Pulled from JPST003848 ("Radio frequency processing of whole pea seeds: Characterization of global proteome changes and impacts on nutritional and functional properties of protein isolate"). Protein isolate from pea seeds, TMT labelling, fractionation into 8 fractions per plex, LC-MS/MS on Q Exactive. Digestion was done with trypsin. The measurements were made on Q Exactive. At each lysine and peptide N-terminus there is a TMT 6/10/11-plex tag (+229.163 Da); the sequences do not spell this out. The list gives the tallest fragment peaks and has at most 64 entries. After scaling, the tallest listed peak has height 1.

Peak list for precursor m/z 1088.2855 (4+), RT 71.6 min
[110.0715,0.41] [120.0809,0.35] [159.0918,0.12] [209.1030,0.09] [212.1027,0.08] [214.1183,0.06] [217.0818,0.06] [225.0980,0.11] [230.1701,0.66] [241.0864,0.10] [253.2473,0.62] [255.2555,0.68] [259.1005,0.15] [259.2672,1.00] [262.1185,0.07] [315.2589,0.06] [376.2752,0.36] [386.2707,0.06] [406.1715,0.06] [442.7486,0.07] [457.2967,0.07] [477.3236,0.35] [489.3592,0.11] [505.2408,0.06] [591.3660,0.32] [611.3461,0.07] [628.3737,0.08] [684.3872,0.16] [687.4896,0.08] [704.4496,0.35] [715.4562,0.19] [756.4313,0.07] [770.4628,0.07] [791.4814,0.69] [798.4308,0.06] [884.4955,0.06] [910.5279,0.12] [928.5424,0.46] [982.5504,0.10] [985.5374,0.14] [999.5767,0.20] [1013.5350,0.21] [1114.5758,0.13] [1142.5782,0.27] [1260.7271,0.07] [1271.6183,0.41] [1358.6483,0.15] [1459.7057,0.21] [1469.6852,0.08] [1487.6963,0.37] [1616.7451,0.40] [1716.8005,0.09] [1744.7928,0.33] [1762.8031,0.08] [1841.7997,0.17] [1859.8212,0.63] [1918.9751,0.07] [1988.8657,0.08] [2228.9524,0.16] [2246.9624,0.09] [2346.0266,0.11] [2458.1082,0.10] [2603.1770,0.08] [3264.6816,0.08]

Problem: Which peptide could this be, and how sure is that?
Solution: RGGQQQEEESEEQNEGNSVLSGFNVEFLAHSLNTK (prob. 99%)

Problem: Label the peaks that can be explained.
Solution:
mz,ion
110.0715,immonium H
120.0809,immonium F
209.1030,int. AH
214.1183,int. NV
217.0818,int. ES
225.0980,int. HS
230.1701,intact tag
262.1185,int. FN
376.2752,y1
386.2707,b1
406.1715,int. SGFN
442.7486,b6(2+)
477.3236,y2
591.3660,y3
611.3461,b4-NH3
628.3737,b4
704.4496,y4
756.4313,b5
791.4814,y5
884.4955,b6
910.5279,y6-H2O
928.5424,y6
982.5504,y7-NH3
985.5374,a7
999.5767,y7
1013.5350,b7
1114.5758,a8
1142.5782,b8
1271.6183,b9
1358.6483,b10
1459.7057,a11
1469.6852,b11-H2O
1487.6963,b11
1616.7451,b12
1716.8005,a13
1744.7928,b13
1841.7997,b14-NH3
2228.9524,b18-NH3
2458.1082,b20

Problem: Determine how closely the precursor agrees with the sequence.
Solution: The error is -1.7 ppm relative to the theoretical m/z of 1088.2873.

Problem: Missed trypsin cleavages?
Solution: 1 skipped, after R1.